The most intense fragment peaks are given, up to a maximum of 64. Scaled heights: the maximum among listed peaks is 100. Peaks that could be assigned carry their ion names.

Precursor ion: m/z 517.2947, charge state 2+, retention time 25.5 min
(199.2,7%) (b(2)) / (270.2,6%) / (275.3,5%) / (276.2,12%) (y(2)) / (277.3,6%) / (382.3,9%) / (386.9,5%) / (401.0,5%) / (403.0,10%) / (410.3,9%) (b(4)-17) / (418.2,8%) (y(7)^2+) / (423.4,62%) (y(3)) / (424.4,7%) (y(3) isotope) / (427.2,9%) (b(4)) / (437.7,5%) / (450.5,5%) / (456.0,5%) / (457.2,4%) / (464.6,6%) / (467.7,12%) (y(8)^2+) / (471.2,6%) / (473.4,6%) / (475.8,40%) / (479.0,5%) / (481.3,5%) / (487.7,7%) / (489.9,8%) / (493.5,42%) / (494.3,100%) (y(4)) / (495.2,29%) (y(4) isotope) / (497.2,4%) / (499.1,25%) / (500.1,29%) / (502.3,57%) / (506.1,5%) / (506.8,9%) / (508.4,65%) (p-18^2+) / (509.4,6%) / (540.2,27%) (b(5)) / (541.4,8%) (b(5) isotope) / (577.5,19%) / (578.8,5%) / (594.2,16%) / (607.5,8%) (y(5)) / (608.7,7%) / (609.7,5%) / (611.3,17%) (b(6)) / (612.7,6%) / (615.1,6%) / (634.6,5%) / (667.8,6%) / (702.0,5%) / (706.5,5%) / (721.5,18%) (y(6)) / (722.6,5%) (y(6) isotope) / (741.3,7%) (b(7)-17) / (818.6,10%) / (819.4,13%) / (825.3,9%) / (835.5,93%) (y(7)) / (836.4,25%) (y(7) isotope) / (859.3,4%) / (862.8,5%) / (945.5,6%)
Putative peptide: VVNNLAFTR 99%
Molecular formula: C46H76N14O13; Monoisotopic mass: 1032.5716 Da; Precursor mass error: +3.1 ppm; Explained intensity: 53%; Protein match: Adenosine deaminase (Tb08.29H22.450, Q57W08); Position in protein: 108-116; Neutral mass: 1032.575 Da; Residues the ladder does not order: T8-R9

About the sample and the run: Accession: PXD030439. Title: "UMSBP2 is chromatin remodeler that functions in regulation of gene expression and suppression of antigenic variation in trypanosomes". Derived from Trypanosoma brucei. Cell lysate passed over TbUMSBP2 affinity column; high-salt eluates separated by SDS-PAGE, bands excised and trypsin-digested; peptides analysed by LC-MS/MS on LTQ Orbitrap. The proteins had been digested by trypsin. Note that the data were acquired on LTQ Orbitrap with CID fragmentation. Fragment tolerance: 0.5 m/z.